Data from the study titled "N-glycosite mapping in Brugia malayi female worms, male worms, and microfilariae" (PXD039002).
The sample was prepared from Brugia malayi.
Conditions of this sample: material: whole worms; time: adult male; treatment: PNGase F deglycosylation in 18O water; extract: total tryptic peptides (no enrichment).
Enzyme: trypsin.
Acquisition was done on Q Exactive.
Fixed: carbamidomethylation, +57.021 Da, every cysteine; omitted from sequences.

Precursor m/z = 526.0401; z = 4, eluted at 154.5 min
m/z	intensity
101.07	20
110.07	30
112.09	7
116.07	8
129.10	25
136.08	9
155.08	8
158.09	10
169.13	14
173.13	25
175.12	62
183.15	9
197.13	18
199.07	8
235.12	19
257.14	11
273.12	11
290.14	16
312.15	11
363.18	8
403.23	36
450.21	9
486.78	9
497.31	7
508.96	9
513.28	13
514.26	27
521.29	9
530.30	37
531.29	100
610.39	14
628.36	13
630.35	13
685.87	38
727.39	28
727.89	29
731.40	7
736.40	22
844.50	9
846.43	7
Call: KGPLTIPHQSPVDTVQLDR - 0.99
Modifications: none
Calculated mass: 2100.1328 Da
Error: -0.7 ppm
Bond coverage: 12 of 18
Measured neutral mass: 2100.131 Da
Labelled peaks: y1 = 175.12, y2 = 290.14, y3 = 403.23, y4 = 531.29, y5 = 630.35, y6 = 731.40, y7 = 846.43, b5 = 497.31, b6 = 610.39, b8 = 844.50, b9^2+ = 486.78, b10^2+ = 530.30, b12^2+ = 628.36, b13^2+ = 685.87, b14^2+ = 736.40, y1-NH3 = 158.09, y2-NH3 = 273.12, y4-H2O = 513.28, y4-NH3 = 514.26, y4-H2O^2+ = 257.14, b10-H2O^2+ = 521.29, b14-H2O^2+ = 727.39, internal GP = 155.08, internal PV-CO = 169.13, internal PV = 197.13, internal PH = 235.12, internal PVD = 312.15, internal PHQ = 363.18, internal PHQS = 450.21, Q immonium = 101.07, H immonium = 110.07, R-NH3 immonium = 112.09, b14-H2O^2+ M+1 = 727.89